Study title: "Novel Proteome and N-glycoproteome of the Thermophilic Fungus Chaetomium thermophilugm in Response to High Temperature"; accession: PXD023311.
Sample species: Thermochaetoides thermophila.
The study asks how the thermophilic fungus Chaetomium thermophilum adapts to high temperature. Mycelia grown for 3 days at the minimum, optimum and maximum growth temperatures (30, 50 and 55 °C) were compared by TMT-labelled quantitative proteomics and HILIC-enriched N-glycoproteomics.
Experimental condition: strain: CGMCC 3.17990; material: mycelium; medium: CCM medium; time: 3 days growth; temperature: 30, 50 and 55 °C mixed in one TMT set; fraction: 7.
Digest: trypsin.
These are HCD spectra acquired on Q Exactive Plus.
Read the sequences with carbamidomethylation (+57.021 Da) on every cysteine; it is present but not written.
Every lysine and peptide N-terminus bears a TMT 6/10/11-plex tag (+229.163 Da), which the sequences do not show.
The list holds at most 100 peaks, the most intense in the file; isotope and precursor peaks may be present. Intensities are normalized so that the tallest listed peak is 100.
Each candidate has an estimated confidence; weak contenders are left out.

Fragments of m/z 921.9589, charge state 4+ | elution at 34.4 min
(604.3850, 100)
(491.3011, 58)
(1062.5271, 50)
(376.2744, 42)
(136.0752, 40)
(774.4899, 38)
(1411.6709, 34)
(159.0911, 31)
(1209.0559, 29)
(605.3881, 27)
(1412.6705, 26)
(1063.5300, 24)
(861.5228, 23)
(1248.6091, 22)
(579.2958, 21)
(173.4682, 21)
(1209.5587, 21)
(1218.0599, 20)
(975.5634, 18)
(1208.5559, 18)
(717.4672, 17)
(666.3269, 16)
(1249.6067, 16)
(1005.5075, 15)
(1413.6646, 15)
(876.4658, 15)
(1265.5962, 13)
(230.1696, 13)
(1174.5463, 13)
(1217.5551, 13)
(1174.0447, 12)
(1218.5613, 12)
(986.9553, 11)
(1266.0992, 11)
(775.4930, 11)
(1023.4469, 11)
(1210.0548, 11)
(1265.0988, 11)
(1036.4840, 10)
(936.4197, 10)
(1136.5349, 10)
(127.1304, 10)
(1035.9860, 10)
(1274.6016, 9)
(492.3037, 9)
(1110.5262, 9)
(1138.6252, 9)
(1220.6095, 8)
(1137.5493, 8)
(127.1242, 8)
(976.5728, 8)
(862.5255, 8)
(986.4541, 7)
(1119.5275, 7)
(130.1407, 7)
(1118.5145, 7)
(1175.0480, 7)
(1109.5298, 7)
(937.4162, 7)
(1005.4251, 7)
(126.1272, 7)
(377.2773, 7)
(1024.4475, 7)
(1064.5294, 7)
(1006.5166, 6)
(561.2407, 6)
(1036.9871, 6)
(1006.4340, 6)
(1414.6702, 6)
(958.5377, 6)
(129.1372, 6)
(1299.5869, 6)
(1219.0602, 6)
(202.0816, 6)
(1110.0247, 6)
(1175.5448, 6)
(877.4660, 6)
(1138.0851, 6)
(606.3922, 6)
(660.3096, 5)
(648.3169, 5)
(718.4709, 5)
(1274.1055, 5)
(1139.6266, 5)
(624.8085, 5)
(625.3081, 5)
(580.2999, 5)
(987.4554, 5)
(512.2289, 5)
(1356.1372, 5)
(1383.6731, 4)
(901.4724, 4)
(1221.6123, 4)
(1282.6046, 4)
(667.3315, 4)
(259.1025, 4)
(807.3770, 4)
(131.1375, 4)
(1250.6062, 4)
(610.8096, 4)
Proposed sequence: SFDSPLEGWYPPGHGDVFESLYNSGILDK
How sure: 99%
Runners-up: none found
PTMs: only the fixed ones
Elemental formula: C165[13C]8H248N36[15N]2O51
Bond coverage: 20 of 28
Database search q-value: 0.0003
Protein match: UTP--glucose-1-phosphate uridylyltransferase (CTHT_0053750, G0SBJ0)
Protein positions: 303-331
Taxon: Chaetomium thermophilum
Fragment ions:
y1 +K: 376.2744
y2 +D: 491.3011
y3 +L: 604.3850
y4 +I: 717.4672
y5 +G: 774.4899
y6 +S: 861.5228
y7 +N: 975.5634
y8 +Y: 1138.6252
b3 +SFD: 579.2958
b4 +S: 666.3269
b6 +PL: 876.4658
b7 +E: 1005.5075
b8 +G: 1062.5271
b9 +W: 1248.6091
b10 +Y: 1411.6709
b16^2: 986.4541
b17^2 +V: 1035.9860
b18^2 +F: 1109.5298
b19^2 +E: 1174.0447
b20^2 +S: 1217.5551
b21^2 +L: 1274.1055
y7-NH3: 958.5377
b4-H2O: 648.3169
b20-H2O^2: 1208.5559
b21-H2O^2: 1265.0988
a9: 1220.6095
a10: 1383.6731
NS internal: 202.0816
NSG internal: 259.1025
PPGHGD internal: 561.2407
immonium Y: 136.0752
immonium W: 159.0911
whole tag: 230.1696
reporter ion: 126.1272
reporter ion: 127.1242
reporter ion: 127.1304
reporter ion: 129.1372
reporter ion: 130.1407
reporter ion: 131.1375
y1+i: 377.2773
y2+i: 492.3037
b3+i: 580.2999
y3+i: 605.3881
y3+2i: 606.3922
b4+i: 667.3315
y4+i: 718.4709
y5+i: 775.4930
y6+i: 862.5255
b6+i: 877.4660
y7+i: 976.5728
b16^2+i: 986.9553
b16^2+2i: 987.4554
b7+i: 1006.5166
b17^2+i: 1036.4840
b17^2+2i: 1036.9871
b8+i: 1063.5300
b8+2i: 1064.5294
b18^2+i: 1110.0247
b18^2+2i: 1110.5262
y8+i: 1139.6266
b19^2+i: 1174.5463
b19^2+2i: 1175.0480
b19^2+3i: 1175.5448
b20-H2O^2+i: 1209.0559
b20-H2O^2+2i: 1209.5587
b20-H2O^2+3i: 1210.0548
b20^2+i: 1218.0599
b20^2+2i: 1218.5613
b20^2+3i: 1219.0602
a9+i: 1221.6123
b9+i: 1249.6067
b9+2i: 1250.6062
b21-H2O^2+i: 1265.5962
b21-H2O^2+2i: 1266.0992
b21^2+i: 1274.6016
b10+i: 1412.6705
b10+2i: 1413.6646
b10+3i: 1414.6702